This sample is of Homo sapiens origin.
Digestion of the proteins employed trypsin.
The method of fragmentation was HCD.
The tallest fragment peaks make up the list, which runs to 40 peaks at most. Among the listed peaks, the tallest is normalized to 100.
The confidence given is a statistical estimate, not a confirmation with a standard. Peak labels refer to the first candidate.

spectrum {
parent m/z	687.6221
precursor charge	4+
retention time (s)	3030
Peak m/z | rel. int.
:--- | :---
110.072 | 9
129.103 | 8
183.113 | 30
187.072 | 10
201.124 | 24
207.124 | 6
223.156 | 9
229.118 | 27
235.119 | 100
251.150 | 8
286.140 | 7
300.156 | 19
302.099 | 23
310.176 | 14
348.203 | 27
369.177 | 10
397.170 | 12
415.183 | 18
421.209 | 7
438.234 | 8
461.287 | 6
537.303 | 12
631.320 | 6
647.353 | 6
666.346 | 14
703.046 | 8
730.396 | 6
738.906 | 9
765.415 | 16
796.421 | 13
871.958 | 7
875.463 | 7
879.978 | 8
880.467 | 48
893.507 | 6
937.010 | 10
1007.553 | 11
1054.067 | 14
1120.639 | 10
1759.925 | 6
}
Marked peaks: 310.18 [y2 +YK], 438.23 [y3 +Q], 537.30 [y4 +V], 666.35 [y5 +E], 765.42 [y6 +V], 893.51 [y7 +K], 1007.55 [y8 +N], 1120.64 [y9 +L], 738.91 [y12²⁺ +QEV], 796.42 [y13²⁺ +N[+0.9840]], 1759.93 [y15 +PA], 880.47 [y15²⁺], 937.01 [y16²⁺ +I], 1054.07 [y18²⁺ +PH], 703.05 [y18³⁺], 229.12 [b2 +LD], 286.14 [b3 +G], 415.18 [b4 +E], 875.46 [b8], 129.10 [y1-H2O], 421.21 [y3-NH3], 730.40 [y12-NH3²⁺], 871.96 [y15-NH3²⁺], 397.17 [b4-H2O], 201.12 [a2], 187.07 [int. GE], 207.12 [int. PH-CO], 223.16 [int. HI-CO], 235.12 [int. PH], 251.15 [int. HI], 300.16 [int. GEI], 302.10 [int. DGE], 348.20 [int. IPH], 461.29 [int. IIPH], 631.32 [int. PHIPAN[+0.9840]], 110.07 [immonium H]
ID: LDGEIIPHIPAN[+0.9840]QEVLNKVEVQYK (fairly high) / LDGEIIPHIPANQ[+0.9840]EVLNKVEVQYK (very low)
PTMs: deamidation on N12; Calculated monoisotopic mass: 2746.4541 Da; Mass error: +1.9 ppm; Matched intensity: 91%; Organism: Homo sapiens; Precursor neutral mass: 2746.459 Da; Order not fixed by the main ion series: L1-D2, P7-H8, P10-A11, Q13-V15, Y23-K24